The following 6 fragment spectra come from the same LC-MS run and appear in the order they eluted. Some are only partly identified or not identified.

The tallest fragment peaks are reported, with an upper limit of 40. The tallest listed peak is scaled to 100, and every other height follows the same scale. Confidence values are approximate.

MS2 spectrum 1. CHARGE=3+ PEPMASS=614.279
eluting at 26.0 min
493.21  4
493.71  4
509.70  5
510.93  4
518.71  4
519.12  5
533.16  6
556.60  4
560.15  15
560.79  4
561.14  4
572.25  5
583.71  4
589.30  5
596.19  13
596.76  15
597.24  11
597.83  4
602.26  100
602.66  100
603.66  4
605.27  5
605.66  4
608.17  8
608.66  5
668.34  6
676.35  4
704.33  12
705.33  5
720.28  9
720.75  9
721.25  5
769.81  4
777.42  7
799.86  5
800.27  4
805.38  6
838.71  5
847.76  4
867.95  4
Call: EIYSHMTCATDTQNVK
How sure: more likely than not, 80%
Other candidates: none close
Ion assignments:
ion	m/z
b4	493.21
b10-H2O(2+)	560.15
y5	589.30
a5	602.26
y6	704.33
y6 M+1	705.33
y7	805.38

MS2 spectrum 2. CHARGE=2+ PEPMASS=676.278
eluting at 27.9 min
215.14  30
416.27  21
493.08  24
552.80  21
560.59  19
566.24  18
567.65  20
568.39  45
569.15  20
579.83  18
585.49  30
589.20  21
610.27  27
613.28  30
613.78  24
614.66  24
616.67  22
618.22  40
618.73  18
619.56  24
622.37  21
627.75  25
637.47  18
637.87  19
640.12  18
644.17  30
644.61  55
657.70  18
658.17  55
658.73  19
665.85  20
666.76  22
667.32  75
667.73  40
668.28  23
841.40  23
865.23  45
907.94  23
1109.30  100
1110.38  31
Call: IEDEDEQGWCK
How sure: about even, 55%
Other candidates: none close
Ion assignments:
ion	m/z
a2	215.14
y4	493.08
y10(2+)	619.56
p-H2O(2+)	667.32
y7	865.23
y9	1109.30
y9 M+1	1110.38

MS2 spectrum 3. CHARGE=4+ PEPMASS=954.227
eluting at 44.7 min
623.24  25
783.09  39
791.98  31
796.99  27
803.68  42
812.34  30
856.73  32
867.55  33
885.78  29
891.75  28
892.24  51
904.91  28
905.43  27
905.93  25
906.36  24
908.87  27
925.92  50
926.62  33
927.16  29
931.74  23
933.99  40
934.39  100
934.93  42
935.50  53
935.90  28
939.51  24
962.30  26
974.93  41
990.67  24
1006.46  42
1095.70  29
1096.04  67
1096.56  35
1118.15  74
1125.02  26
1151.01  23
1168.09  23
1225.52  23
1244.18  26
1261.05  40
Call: EHPELQVEDTDADSGPLIPEETLPPPERPPPSPVK as its M+1 isotope
How sure: highly likely, 90%
Other candidates: none close
Elemental formula: C168H262N42O59
Theoretical neutral mass: 3811.8792 Da
Protein's organism: Mus musculus
Order not shown by the fragments: E1-E8, D9-D11, S14-G15, P16-L17, E20-P26, E27-P30, P31-K35
Ion assignments:
ion	m/z
y17(3+)	623.24
b15(2+)	812.34
y16(2+)	885.78
y17(2+)	934.39
b8	962.30
y18(2+)	990.67
y9	1006.46
y20(2+)	1096.04
b30(3+)	1096.56
y22(2+)	1168.09
y23(2+)	1225.52
y24(2+)	1261.05

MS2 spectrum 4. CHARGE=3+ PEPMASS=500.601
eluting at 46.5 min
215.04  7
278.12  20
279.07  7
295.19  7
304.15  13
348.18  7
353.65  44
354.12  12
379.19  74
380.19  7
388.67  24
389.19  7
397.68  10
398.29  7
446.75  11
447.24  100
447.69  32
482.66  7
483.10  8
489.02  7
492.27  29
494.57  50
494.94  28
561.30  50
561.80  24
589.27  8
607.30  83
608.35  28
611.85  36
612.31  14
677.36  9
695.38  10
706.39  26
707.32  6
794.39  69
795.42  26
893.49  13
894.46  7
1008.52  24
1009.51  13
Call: VPTPNVSVVDLTCR
How sure: almost certain, 99%
Other candidates: none close
Elemental formula: C64H110N18O21S
Theoretical neutral mass: 1498.7814 Da
Order not shown by the fragments: V1-V6, C13-R14
Ion assignments:
ion	m/z
y2	278.12
y5(2+)	304.15
b7(2+)	348.18
y6(2+)	353.65
y3	379.19
y3 M+1	380.19
b8-H2O(2+)	388.67
b8(2+)	397.68
y8(2+)	446.75
b9(2+)	447.69
y4	492.27
p-H2O(3+)	494.57
b11(2+)	561.30
y5-H2O	589.27
y5	607.30
b12(2+)	611.85
b7-H2O	677.36
b7	695.38
y6	706.39
y6 M+1	707.32
b8	794.39
b8 M+1	795.42
b9	893.49
b9 M+1	894.46
b10	1008.52
b10 M+1	1009.51

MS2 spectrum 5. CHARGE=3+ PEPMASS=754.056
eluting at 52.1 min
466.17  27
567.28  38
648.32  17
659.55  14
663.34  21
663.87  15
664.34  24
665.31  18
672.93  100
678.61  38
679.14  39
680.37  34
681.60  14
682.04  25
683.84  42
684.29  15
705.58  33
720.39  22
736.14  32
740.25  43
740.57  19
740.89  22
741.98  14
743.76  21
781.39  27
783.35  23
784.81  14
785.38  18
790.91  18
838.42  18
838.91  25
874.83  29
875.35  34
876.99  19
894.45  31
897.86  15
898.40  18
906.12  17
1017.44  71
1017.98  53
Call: IIPSTPFPQEGQALTLTCESK
How sure: highly likely, 90%
Other candidates: none close
Elemental formula: C100H162N24O33S
Theoretical neutral mass: 2259.1457 Da
Protein's organism: Mus musculus
Order not shown by the fragments: P3-T5, P6-Q12, C18-K21
Ion assignments:
ion	m/z
y4	466.17
y5	567.28
b12(2+)	648.32
y6-NH3	663.34
y6	680.37
b13(2+)	683.84
b14(2+)	740.25
y7	781.39
b15(2+)	790.91
b16-H2O(2+)	838.42
y16(2+)	875.35
y8	894.45
y19(2+)	1017.44

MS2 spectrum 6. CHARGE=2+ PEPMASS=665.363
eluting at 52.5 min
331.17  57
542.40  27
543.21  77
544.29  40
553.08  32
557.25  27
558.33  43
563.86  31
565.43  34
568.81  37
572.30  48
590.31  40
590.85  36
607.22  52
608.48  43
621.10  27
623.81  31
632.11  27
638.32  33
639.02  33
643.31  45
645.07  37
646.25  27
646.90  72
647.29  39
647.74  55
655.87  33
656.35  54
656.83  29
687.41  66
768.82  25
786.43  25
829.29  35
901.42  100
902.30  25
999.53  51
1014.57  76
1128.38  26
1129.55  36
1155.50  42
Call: ICVLDVDLQGVR
How sure: almost certain, 99%
Other candidates: none close
Elemental formula: C57H100N16O18S
Theoretical neutral mass: 1328.7122 Da
Protein's organism: Mus musculus
Order not shown by the fragments: I1-C2, L8-Q9, G10-V11
Ion assignments:
ion	m/z
y3	331.17
y10(2+)	557.25
y5	572.30
b6	643.31
p-H2O(2+)	656.35
y6	687.41
y7	786.43
y8	901.42
y8 M+1	902.30
b9	999.53
y9	1014.57
b11	1155.50

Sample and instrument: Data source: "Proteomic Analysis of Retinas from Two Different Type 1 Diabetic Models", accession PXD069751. The sample is from Mus musculus. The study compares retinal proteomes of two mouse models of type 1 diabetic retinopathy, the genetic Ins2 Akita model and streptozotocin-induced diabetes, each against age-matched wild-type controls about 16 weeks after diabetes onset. Conditions of this sample: material: retina. Proteins were subjected to digestion with trypsin. Instrument = Orbitrap Eclipse; fragmentation = CID. Fragment tolerance: 0.5 m/z.